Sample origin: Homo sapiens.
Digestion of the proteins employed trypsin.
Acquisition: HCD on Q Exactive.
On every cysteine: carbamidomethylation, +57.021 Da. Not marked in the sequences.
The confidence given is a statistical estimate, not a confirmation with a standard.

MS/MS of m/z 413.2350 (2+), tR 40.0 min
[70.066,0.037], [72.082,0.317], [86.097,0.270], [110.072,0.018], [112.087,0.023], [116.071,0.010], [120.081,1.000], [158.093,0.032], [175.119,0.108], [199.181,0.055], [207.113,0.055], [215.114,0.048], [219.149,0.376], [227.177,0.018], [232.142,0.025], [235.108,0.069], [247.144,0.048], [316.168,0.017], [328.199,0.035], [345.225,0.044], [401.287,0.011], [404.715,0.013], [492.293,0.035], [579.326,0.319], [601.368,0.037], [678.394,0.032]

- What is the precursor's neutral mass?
  Taking the proton mass 1.00728 off the m/z and then multiplying by 2 gives 824.455 Da.

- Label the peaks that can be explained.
  175.119 = y1; 232.142 = y2; 345.225 = y3; 492.293 = y4; 579.326 = y5; 678.394 = y6; 247.144 = b2; 158.093 = y1-17; 215.114 = y2-17; 328.199 = y3-17; 316.168 = b3-18; 219.149 = a2; 207.113 = int. SF-28; 235.108 = int. SF; 72.082 = imm V; 86.097 = imm L/I; 112.087 = imm R-17; 120.081 = imm F

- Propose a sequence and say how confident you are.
  FVSFLGR
Match confidence: 0.99

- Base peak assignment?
  m/z 120.081 is identified as imm F, representing the immonium ion of phenylalanine.

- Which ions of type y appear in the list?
  y1, y2, y3, y4, y5 and y6.

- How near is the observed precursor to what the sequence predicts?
  That is an error of +1.2 ppm, since the calculated m/z is 413.2345.

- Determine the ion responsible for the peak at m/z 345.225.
  m/z 345.225 is identified as y3, representing the last 3 residues (LGR), charge 1+.